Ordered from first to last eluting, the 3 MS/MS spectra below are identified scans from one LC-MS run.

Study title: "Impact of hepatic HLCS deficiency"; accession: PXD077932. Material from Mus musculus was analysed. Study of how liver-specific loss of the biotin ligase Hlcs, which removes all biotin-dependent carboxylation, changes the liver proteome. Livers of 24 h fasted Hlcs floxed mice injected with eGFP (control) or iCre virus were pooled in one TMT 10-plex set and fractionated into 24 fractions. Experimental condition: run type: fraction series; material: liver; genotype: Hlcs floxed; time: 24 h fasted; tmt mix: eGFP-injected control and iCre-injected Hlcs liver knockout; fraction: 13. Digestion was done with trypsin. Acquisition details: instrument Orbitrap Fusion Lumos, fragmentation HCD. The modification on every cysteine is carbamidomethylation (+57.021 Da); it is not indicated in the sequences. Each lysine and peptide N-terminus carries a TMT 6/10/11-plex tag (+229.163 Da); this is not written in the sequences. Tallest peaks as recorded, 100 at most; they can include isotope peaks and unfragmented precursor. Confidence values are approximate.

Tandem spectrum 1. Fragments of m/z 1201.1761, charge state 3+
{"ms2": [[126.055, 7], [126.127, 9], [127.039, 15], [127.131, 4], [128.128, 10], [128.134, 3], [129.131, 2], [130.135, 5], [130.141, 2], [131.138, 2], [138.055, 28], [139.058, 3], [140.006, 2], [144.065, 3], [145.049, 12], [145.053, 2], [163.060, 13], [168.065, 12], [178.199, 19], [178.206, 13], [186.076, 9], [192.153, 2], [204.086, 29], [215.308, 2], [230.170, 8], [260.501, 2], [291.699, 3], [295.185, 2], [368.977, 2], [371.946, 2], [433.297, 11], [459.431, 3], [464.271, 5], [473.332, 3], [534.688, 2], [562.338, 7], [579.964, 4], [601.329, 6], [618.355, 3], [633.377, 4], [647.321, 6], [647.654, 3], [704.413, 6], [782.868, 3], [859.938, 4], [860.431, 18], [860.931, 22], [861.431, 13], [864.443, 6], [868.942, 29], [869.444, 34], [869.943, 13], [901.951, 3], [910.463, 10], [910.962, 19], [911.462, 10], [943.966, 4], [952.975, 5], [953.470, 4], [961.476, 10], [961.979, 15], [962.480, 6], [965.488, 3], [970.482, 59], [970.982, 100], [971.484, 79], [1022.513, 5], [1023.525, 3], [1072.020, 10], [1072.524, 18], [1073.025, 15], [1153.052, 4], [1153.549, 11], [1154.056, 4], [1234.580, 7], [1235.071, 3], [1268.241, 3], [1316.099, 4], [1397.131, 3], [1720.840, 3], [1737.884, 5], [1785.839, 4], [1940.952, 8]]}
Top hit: FSHN(+1864.63)GTCAAEGK
Match confidence: 0.90
Formula: C138[13C]8H235N21[15N]2O78S; Precursor neutral mass: 3600.506 Da
Peak identities: 126.127 [reporter ion]; 127.131 [reporter ion]; 128.128 [reporter ion]; 128.134 [reporter ion]; 129.131 [reporter ion]; 130.135 [reporter ion]; 130.141 [reporter ion]; 131.138 [reporter ion]; 138.055 [oxonium HexNAc fragment]; 139.058 [oxonium HexNAc fragment iso1]; 144.065 [oxonium HexNAc fragment]; 168.065 [oxonium HexNAc-2H2O]; 186.076 [oxonium HexNAc-H2O]; 204.086 [oxonium HexNAc]; 230.170 [intact tag]; 433.297 [y2]; 464.271 [b2]; 562.338 [y3]; 601.329 [b3]; 633.377 [y4]; 647.321 [Y1^3]; 647.654 [Y1^3 iso1]; 704.413 [y5]; 864.443 [y6]; 868.942 [Y0^2]; 869.444 [Y0^2 iso1]; 869.943 [Y0^2 iso2]; 965.488 [y7]; 970.482 [Y1^2]; 970.982 [Y1^2 iso1]; 971.484 [Y1^2 iso2]; 1022.513 [y8]; 1023.525 [y8 iso1]; 1072.020 [Y2^2]; 1072.524 [Y2^2 iso1]; 1073.025 [Y2^2 iso2]; 1153.052 [Y3^2]; 1153.549 [Y3^2 iso1]; 1154.056 [Y3^2 iso2]

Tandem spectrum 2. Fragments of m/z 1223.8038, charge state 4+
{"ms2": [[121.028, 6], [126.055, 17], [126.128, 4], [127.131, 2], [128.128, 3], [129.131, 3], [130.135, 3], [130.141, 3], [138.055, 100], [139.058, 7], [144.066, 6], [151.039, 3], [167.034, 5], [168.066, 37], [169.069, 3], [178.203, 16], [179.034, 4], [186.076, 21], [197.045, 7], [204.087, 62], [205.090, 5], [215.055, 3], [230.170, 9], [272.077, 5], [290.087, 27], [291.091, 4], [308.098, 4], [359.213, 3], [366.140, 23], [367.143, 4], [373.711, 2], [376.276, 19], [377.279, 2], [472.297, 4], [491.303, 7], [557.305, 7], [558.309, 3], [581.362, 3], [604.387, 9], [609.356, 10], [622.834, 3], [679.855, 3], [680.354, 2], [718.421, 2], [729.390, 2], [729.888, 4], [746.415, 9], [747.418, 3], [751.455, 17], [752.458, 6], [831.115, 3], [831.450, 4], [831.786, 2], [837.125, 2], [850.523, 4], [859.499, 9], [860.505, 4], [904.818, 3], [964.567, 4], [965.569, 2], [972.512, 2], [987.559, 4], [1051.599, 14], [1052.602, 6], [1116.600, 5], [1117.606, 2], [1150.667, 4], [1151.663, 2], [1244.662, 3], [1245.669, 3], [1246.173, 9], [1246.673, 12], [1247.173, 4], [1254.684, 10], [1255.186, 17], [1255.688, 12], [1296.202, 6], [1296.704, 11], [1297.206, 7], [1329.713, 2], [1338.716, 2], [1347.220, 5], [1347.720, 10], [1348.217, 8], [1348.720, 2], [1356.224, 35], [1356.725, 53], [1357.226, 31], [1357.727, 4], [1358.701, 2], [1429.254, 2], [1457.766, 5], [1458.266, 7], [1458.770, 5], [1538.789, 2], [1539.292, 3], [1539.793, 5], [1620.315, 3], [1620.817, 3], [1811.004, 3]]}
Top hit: ELHHLQEQN(+2382.82)VSNVFLDK at M+1
Match confidence: 0.90
Formula: C196[13C]8H326N34[15N]2O100; Precursor neutral mass: 4891.186 Da (M+1 peak)
Peak identities: 126.128 [reporter ion]; 127.131 [reporter ion]; 128.128 [reporter ion]; 129.131 [reporter ion]; 130.135 [reporter ion]; 130.141 [reporter ion]; 138.055 [oxonium HexNAc fragment]; 139.058 [oxonium HexNAc fragment iso1]; 144.066 [oxonium HexNAc fragment]; 168.066 [oxonium HexNAc-2H2O]; 169.069 [oxonium HexNAc-2H2O iso1]; 186.076 [oxonium HexNAc-H2O]; 204.087 [oxonium HexNAc]; 205.090 [oxonium HexNAc iso1]; 230.170 [intact tag]; 290.087 [oxonium NeuGc-H2O]; 291.091 [oxonium NeuGc-H2O iso1]; 308.098 [oxonium NeuGc]; 359.213 [b1]; 366.140 [oxonium HexHexNAc]; 367.143 [oxonium HexHexNAc iso1]; 373.711 [b4^2]; 376.276 [y1]; 377.279 [y1 iso1]; 472.297 [b2]; 491.303 [y2]; 581.362 [a3]; 604.387 [y3]; 609.356 [b3]; 622.834 [b8^2]; 679.855 [b9^2]; 680.354 [b9^2 iso1]; 718.421 [a4]; 729.390 [b10^2]; 729.888 [b10^2 iso1]; 746.415 [b4]; 747.418 [b4 iso1]; 751.455 [y4]; 752.458 [y4 iso1]; 850.523 [y5]; 859.499 [b5]; 860.505 [b5 iso1]; 964.567 [y6]; 965.569 [y6 iso1]; 987.559 [b6]; 1051.599 [y7]; 1052.602 [y7 iso1]; 1116.600 [b7]; 1117.606 [b7 iso1]; 1150.667 [y8]; 1151.663 [y8 iso1]; 1244.662 [b8]; 1245.669 [b8 iso1]; 1254.684 [Y0^2]; 1255.186 [Y0^2 iso1]; 1255.688 [Y0^2 iso2]; 1356.224 [Y1^2]; 1356.725 [Y1^2 iso1]; 1357.226 [Y1^2 iso2]; 1357.727 [Y1^2 iso3]; 1358.701 [b9]; 1429.254 [Y1+Fuc^2]; 1457.766 [b10]; 1458.770 [b10 iso1]; 1538.789 [Y3^2]; 1539.292 [Y3^2 iso1]; 1539.793 [Y3^2 iso2]

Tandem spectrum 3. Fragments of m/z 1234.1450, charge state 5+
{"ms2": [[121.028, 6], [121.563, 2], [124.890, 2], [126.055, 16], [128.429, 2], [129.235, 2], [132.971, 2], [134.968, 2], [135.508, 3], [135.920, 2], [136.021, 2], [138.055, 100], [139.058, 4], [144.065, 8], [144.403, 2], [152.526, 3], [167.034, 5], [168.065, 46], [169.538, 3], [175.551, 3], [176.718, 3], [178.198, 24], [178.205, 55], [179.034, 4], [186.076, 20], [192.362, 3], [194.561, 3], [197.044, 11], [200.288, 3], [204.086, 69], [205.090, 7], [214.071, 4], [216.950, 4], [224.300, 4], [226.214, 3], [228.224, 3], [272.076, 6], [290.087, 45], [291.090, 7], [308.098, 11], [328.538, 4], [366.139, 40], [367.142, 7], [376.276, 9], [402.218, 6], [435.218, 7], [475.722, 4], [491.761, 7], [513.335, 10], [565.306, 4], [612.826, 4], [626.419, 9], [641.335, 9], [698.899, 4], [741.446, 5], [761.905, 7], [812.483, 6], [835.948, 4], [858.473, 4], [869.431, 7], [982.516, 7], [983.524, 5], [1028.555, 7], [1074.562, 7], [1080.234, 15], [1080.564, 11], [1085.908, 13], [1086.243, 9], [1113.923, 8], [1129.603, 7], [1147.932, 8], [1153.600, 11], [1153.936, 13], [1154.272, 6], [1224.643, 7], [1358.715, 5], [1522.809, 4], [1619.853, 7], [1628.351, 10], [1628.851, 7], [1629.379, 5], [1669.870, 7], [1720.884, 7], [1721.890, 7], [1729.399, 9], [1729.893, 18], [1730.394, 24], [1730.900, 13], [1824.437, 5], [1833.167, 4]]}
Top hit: GDTHTQILEGLQFN(+2926.00)LTQTAEADIHK at M+2
Match confidence: 0.90
Formula: C246[13C]8H409N43[15N]2O129; Precursor neutral mass: 6165.689 Da (M+2 peak)
Peak identities: 138.055 [oxonium HexNAc fragment]; 139.058 [oxonium HexNAc fragment iso1]; 144.065 [oxonium HexNAc fragment]; 168.065 [oxonium HexNAc-2H2O]; 186.076 [oxonium HexNAc-H2O]; 204.086 [oxonium HexNAc]; 205.090 [oxonium HexNAc iso1]; 290.087 [oxonium NeuGc-H2O]; 291.090 [oxonium NeuGc-H2O iso1]; 308.098 [oxonium NeuGc]; 366.139 [oxonium HexHexNAc]; 367.142 [oxonium HexHexNAc iso1]; 376.276 [y1]; 402.218 [b2]; 435.218 [b6^2]; 491.761 [b7^2]; 513.335 [y2]; 612.826 [b9^2]; 626.419 [y3]; 641.335 [b10^2]; 741.446 [y4]; 761.905 [b12^2]; 812.483 [y5]; 869.431 [b6]; 982.516 [b7]; 983.524 [b7 iso1]; 1080.234 [Y0^3]; 1080.564 [Y0^3 iso1]; 1147.932 [Y1^3]; 1224.643 [b9]; 1522.809 [b12]; 1619.853 [Y0^2]; 1669.870 [b13]